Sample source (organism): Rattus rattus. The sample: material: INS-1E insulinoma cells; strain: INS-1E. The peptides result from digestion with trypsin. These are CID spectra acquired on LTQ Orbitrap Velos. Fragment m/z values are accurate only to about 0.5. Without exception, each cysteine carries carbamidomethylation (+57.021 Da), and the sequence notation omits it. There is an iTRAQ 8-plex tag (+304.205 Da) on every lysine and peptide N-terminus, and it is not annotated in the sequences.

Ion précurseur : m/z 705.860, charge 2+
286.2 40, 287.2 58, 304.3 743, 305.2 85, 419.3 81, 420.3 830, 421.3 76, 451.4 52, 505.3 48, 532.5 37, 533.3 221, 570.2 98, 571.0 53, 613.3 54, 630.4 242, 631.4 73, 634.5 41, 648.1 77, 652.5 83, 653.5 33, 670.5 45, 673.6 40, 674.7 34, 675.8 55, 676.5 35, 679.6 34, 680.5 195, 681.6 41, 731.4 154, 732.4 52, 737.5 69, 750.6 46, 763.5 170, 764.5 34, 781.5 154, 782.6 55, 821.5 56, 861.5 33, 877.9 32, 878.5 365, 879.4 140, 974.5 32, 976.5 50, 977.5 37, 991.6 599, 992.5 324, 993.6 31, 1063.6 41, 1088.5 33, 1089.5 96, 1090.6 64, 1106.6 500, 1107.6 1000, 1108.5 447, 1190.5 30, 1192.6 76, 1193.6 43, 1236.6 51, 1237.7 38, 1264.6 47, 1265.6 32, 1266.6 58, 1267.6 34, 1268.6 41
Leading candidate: DIFTPNDER (prob. 99%)
Mods: only the fixed ones; Elemental formula: C54[13C]7H95N16[15N]O21; Calculated mass: 1409.7094 Da; Bond coverage: 7 of 8; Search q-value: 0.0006; Protein match: Exocyst complex component 1 (Exoc1, A0A8I5ZLJ5); Order taken from the database: P5-N6
Ion assignments:
286.2 40 <y2-H2O>, 287.2 58 <y2-NH3>, 304.3 743 <y2>, 305.2 85 <?>, 419.3 81 <y3>, 420.3 830 <b1>, 421.3 76 <b1 M+1>, 451.4 52 <?>, 505.3 48 <a2>, 532.5 37 <?>, 533.3 221 <y4 or b2>, 570.2 98 <?>, 571.0 53 <?>, 613.3 54 <y5-NH3>, 630.4 242 <y5>, 631.4 73 <y5 M+1>, 634.5 41 <?>, 648.1 77 <?>, 652.5 83 <a3>, 653.5 33 <?>, 670.5 45 <?>, 673.6 40 <?>, 674.7 34 <?>, 675.8 55 <?>, 676.5 35 <?>, 679.6 34 <?>, 680.5 195 <b3>, 681.6 41 <b3 M+1>, 731.4 154 <y6>, 732.4 52 <y6 M+1>, 737.5 69 <?>, 750.6 46 <?>, 763.5 170 <b4-H2O>, 764.5 34 <b4-H2O M+1>, 781.5 154 <b4>, 782.6 55 <b4 M+1>, 821.5 56 <?>, 861.5 33 <y7-NH3>, 877.9 32 <?>, 878.5 365 <y7>, 879.4 140 <y7 M+1>, 974.5 32 <?>, 976.5 50 <?>, 977.5 37 <?>, 991.6 599 <y8>, 992.5 324 <?>, 993.6 31 <?>, 1063.6 41 <?>, 1088.5 33 <?>, 1089.5 96 <b7-H2O>, 1090.6 64 <?>, 1106.6 500 <?>, 1107.6 1000 <b7>, 1108.5 447 <b7 M+1>, 1190.5 30 <?>, 1192.6 76 <?>, 1193.6 43 <?>, 1236.6 51 <b8>, 1237.7 38 <b8 M+1>, 1264.6 47 <?>, 1265.6 32 <?>, 1266.6 58 <?>, 1267.6 34 <?>, 1268.6 41 <?>